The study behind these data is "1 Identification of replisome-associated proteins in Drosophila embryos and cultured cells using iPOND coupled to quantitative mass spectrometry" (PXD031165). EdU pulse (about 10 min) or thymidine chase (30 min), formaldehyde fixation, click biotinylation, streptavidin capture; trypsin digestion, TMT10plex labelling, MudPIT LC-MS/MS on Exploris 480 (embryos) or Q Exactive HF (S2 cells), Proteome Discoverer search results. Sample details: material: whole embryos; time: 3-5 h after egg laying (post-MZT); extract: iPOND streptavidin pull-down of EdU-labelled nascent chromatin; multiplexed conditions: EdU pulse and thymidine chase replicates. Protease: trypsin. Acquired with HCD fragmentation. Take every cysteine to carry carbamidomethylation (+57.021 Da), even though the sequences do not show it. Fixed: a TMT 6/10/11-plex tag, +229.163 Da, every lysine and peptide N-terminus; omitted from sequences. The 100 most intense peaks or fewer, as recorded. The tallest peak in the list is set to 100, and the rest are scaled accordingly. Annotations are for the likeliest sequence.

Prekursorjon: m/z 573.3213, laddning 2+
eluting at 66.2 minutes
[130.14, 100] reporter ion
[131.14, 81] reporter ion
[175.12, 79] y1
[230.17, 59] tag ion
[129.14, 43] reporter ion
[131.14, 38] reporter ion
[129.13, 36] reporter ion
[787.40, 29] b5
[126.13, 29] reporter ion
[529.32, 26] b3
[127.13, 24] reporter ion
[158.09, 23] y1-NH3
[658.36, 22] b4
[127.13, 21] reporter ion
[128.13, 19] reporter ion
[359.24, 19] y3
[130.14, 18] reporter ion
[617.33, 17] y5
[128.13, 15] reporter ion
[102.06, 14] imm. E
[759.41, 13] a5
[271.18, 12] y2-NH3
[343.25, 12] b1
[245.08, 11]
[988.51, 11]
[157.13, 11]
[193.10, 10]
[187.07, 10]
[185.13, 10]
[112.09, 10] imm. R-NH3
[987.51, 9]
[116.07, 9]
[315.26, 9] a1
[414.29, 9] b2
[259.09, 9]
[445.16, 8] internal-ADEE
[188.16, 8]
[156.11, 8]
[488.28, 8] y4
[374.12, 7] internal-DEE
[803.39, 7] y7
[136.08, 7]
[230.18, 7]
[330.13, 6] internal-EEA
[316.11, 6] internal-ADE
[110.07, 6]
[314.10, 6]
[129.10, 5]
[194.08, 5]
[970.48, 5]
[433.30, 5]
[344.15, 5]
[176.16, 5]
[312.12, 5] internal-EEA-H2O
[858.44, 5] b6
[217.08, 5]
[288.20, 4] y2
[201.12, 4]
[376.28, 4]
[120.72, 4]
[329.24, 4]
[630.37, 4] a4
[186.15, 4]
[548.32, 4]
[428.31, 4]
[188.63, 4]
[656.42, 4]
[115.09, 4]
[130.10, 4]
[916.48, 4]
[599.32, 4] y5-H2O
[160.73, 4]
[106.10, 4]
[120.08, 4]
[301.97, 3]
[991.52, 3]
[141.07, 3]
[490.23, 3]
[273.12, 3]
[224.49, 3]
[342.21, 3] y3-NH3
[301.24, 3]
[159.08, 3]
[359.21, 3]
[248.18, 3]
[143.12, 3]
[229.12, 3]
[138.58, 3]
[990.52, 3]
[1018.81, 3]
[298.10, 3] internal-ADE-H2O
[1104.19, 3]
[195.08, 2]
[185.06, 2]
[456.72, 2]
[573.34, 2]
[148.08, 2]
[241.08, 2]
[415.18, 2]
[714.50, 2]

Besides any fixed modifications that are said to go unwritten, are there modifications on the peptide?
None to report.

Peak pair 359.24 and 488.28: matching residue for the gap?
The peaks are 129.04 apart, matching glutamate (E) with residue mass 129.04.

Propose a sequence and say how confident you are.
LADEEALR (prob. 99%)

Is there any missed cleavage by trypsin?
None.

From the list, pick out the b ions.
b1, b2, b3, b4, b5 and b6.